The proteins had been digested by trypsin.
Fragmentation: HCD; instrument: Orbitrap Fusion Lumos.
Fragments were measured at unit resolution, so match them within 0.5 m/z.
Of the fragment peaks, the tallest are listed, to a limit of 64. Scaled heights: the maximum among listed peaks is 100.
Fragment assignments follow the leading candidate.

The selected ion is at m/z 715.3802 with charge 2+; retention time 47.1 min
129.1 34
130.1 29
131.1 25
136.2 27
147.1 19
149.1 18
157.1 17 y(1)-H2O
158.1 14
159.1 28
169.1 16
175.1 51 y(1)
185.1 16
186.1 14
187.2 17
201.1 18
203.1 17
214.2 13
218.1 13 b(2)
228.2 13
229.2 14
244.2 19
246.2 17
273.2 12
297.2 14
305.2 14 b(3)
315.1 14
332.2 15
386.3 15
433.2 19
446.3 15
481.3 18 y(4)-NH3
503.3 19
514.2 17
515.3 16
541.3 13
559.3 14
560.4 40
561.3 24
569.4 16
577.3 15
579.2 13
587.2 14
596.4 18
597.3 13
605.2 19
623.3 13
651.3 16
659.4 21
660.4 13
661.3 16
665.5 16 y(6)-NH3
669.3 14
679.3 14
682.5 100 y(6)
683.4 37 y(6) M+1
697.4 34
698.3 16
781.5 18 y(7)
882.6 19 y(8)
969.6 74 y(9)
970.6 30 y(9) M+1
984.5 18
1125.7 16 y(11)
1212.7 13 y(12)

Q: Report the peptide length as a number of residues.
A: The peptide is 14 residues long.

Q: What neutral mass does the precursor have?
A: A neutral mass of 1428.746 Da follows from (m/z − 1.00728) × 2.

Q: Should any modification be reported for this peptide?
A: Yes. Modification list: carbamidomethylation on C2.

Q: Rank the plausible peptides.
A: GC(+57.02)SGVSTVPSPLLR 99%

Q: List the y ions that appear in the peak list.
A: y1, y6, y7, y8, y9, y11 and y12.

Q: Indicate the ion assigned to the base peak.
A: Ion: y(6). m/z: 682.5. Corresponds to the last 6 residues (PSPLLR), charge 1+.